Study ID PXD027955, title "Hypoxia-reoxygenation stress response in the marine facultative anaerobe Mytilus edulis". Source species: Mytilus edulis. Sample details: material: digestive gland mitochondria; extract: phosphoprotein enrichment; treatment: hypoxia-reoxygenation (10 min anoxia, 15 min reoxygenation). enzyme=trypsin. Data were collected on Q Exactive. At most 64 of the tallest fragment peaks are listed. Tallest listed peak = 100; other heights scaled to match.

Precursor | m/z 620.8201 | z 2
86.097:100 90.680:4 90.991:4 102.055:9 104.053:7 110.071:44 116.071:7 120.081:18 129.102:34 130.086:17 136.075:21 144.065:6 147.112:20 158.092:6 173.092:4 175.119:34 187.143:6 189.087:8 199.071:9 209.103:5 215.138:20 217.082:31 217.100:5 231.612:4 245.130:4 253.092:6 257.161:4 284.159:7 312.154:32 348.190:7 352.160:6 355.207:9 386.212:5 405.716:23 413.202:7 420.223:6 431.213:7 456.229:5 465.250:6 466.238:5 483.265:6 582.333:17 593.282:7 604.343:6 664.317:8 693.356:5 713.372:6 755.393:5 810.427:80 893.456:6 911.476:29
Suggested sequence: DTITPMVQHAK
Reliability: very strong
Other contenders: nothing close
PTMs: none | Formula: C53H89N15O17S | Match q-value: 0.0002 | Taxon: Mytilus edulis
Peaks accounted for:
86.10	imm(L/I)
104.05	imm(M)
110.07	imm(H)
129.10	y1-H2O
130.09	y1-NH3
147.11	y1
187.14	int. TI-CO
189.09	a2
199.07	b2-H2O
209.10	int. HA
215.14	int. TI
217.08	b2
312.15	b3-H2O
355.21	y3
405.72	y7²⁺
413.20	b4-H2O
431.21	b4
456.23	int. PMVQ
466.24	y4-NH3
483.27	y4
582.33	y5
593.28	int. PMVQH
664.32	int. PMVQHA
713.37	y6
810.43	y7
893.46	y8-H2O
911.48	y8